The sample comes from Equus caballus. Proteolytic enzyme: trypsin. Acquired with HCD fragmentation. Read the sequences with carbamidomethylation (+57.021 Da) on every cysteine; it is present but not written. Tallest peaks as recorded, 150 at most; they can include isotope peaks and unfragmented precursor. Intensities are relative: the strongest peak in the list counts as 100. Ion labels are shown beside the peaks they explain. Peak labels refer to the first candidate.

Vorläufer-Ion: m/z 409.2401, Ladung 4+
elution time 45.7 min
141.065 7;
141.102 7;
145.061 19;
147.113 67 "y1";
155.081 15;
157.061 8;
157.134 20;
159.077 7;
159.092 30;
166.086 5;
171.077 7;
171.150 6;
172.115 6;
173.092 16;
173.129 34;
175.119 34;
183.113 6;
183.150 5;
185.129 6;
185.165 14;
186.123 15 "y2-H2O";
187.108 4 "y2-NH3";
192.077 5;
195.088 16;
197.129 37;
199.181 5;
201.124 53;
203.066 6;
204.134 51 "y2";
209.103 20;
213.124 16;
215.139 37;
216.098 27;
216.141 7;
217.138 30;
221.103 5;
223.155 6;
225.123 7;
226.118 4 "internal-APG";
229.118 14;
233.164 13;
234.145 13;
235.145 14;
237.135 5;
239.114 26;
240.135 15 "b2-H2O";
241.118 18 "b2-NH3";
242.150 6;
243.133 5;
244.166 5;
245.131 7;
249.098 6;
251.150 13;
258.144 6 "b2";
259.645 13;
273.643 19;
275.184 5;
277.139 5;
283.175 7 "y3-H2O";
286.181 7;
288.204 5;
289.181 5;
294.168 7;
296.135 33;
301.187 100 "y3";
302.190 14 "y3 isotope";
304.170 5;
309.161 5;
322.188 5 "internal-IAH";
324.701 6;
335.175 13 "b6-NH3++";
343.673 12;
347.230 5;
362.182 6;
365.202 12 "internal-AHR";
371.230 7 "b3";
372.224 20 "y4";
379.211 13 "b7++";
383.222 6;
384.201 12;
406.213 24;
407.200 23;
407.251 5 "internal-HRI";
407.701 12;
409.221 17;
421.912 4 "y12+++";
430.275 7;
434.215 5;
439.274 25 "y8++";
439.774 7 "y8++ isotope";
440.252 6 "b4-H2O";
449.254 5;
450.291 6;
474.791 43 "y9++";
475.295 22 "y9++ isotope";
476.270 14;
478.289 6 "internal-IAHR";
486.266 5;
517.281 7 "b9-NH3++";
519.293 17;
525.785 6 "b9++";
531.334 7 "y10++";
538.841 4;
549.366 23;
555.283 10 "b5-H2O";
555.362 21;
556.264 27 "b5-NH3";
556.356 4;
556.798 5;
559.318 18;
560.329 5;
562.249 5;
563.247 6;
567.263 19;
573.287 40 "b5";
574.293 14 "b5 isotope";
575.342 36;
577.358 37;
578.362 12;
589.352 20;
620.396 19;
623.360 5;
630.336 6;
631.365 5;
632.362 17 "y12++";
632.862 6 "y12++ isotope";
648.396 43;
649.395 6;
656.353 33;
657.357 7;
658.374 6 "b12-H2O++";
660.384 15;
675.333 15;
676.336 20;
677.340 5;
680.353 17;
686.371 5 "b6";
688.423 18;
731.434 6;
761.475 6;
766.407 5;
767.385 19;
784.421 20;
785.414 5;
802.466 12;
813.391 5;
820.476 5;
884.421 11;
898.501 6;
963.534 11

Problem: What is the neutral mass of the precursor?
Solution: With 1.00728 as the proton mass, (m/z − 1.00728) × 4 = 1632.931 Da.

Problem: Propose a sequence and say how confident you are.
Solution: KELSDIAHRIVAPGK (confident)

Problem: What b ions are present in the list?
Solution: b2, b3, b5, b6, b7 and b9.

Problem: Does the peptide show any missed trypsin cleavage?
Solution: The count is 2, after K1 and R9.

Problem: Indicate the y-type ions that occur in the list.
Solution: y1, y2, y3, y4, y8, y9, y10 and y12.